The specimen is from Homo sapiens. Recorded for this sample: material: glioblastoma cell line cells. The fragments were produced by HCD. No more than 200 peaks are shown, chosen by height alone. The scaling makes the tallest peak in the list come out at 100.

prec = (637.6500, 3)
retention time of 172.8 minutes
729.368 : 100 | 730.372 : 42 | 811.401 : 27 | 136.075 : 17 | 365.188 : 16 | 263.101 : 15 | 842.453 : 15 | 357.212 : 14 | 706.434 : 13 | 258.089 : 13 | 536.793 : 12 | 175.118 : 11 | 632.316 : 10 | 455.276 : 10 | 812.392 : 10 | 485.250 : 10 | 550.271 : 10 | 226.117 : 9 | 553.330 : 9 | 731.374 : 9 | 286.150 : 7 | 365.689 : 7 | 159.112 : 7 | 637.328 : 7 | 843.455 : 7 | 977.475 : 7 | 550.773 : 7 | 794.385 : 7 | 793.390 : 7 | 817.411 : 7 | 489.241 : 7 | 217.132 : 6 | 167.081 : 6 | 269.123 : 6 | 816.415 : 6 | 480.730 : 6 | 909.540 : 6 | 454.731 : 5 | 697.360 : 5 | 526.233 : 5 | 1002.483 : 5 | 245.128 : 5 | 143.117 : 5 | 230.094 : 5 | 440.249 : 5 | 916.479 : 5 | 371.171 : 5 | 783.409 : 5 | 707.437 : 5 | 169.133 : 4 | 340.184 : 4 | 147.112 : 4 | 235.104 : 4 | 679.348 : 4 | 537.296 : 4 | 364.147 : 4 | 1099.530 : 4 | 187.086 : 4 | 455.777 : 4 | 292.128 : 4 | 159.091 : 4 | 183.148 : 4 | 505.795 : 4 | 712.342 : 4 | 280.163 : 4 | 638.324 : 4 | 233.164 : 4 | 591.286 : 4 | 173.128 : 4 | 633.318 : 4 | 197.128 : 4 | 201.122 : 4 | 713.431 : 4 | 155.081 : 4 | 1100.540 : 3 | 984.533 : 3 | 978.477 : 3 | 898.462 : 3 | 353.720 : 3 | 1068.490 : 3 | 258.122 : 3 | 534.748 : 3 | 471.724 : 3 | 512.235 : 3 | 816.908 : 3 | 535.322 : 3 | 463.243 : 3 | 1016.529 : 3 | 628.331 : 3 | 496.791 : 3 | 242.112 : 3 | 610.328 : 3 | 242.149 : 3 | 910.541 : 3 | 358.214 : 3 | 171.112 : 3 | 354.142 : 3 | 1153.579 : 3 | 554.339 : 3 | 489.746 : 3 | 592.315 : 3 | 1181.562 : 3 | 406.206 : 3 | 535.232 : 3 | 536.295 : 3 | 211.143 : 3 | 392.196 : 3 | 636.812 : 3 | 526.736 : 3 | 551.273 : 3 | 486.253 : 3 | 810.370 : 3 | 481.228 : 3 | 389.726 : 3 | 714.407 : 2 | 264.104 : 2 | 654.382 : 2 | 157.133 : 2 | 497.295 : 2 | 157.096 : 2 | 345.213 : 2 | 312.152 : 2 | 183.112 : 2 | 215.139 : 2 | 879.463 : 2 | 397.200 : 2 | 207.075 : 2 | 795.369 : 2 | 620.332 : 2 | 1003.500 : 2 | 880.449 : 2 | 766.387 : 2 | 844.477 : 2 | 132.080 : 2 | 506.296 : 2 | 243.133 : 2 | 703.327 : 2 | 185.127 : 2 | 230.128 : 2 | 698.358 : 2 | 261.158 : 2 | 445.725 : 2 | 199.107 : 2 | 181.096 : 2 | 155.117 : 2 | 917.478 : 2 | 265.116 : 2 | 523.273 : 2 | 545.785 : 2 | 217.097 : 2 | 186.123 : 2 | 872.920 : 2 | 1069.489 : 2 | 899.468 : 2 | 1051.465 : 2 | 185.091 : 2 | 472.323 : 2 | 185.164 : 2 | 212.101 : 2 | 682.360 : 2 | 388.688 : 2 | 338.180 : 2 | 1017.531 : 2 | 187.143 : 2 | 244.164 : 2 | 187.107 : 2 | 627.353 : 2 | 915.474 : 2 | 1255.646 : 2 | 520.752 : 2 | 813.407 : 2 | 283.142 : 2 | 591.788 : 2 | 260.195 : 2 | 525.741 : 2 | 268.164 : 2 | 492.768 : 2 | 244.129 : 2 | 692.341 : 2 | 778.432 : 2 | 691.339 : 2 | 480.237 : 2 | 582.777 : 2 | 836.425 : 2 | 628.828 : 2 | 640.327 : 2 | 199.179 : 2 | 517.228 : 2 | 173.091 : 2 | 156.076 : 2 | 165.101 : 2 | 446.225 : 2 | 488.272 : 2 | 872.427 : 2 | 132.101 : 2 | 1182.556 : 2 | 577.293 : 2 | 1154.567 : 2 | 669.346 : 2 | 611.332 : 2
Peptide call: ERPGLGSNPC(+57.02)IPFFYR isolated at M+1
Assignment confidence: good, 90%
PTMs: carbamidomethylation on C10 | Monoisotopic mass: 1908.9305 Da | Protein: Golgin subfamily A member 2 (GOLGA2, Q08379) | Location: 975-990 | Taxon: Homo sapiens | Observed mass: 1909.928 Da (M+1 peak)
Interpreted peaks:
| m/z | ion |
|---|---|
| 175.12 | y1+ |
| 338.18 | y2+ |
| 485.25 | y3+ |
| 632.32 | y4+ |
| 729.37 | y5+ |
| 365.19 | y5++ |
| 842.45 | y6+ |
| 1002.48 | y7+ |
| 1099.53 | y8+ |
| 550.27 | y8++ |
| 286.15 | b2+ |
| 610.33 | b6+ |
| 697.36 | b7+ |
| 811.40 | b8+ |
| 406.21 | b8++ |
| 454.73 | b9++ |
| 1068.49 | b10+ |
| 534.75 | b10++ |
| 1181.56 | b11+ |
| 591.29 | b11++ |
| 712.34 | y5-NH3+ |
| 269.12 | b2-NH3+ |
| 212.10 | b4-NH3++ |
| 592.32 | b6-H2O+ |
| 679.35 | b7-H2O+ |
| 793.39 | b8-H2O+ |
| 397.20 | b8-H2O++ |
| 445.73 | b9-H2O++ |
| 1051.47 | b10-NH3+ |
| 525.74 | b10-H2O++ |
| 526.23 | b10-NH3++ |
| 582.78 | b11-NH3++ |
| 783.41 | a8+ |
| 1153.58 | a11+ |
| 143.12 | internal-GL-CO |
| 155.08 | internal-PG |
| 171.11 | internal-GL |
| 183.15 | internal-IP-CO |
| 211.14 | internal-IP |
| 217.13 | internal-PF-CO |
| 230.09 | internal-PC(+57.02)-CO |
| 245.13 | internal-PF |
| 258.09 | internal-PC(+57.02) |
| 268.16 | internal-PGL |
| 358.21 | internal-IPF |
| 371.17 | internal-PC(+57.02)I |
| 392.20 | internal-PFF |
| 136.08 | immonium Y |
| 365.69 | y5++ 13C |
| 446.23 | b9-H2O++ 13C |
| 486.25 | y3+ 13C |
| 526.74 | b10-NH3++ 13C |
| 550.77 | y8++ 13C |
| 551.27 | y8++ 13C2 |
| 591.79 | b11++ 13C |
| 611.33 | b6+ 13C |
| 633.32 | y4+ 13C |
| 698.36 | b7+ 13C |
| 730.37 | y5+ 13C |
| 731.37 | y5+ 13C2 |
| 843.46 | y6+ 13C |
| 1069.49 | b10+ 13C |
| 1100.54 | y8+ 13C |
| 1182.56 | b11+ 13C |